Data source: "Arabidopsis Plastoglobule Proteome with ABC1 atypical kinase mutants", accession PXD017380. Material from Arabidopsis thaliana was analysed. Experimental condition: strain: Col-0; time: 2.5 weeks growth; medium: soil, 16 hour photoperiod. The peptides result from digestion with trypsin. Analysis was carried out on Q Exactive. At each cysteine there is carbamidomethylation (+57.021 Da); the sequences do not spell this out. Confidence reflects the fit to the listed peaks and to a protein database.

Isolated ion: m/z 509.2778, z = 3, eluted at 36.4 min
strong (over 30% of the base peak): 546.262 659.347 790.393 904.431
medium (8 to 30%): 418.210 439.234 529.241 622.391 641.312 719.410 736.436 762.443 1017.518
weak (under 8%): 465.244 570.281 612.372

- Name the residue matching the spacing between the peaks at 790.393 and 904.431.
  Gap: 114.038 | Match: asparagine (N) | Residue mass: 114.043

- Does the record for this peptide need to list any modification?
  No, none.

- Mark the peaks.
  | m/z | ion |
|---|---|
| 418.210 | y3 +DQR |
| 546.262 | y4 +Q |
| 659.347 | y5 +L |
| 790.393 | y6 +M |
| 904.431 | y7 +N |
| 1017.518 | y8 +L |
| 622.391 | b6 |
| 736.436 | b7 +N |
| 529.241 | y4-NH3 |
| 719.410 | b7-NH3 |
| 439.234 | int. PNLN |

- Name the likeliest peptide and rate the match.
  LLAPNLNMLQDQR, 0.99

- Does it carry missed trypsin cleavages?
  No missed cleavages.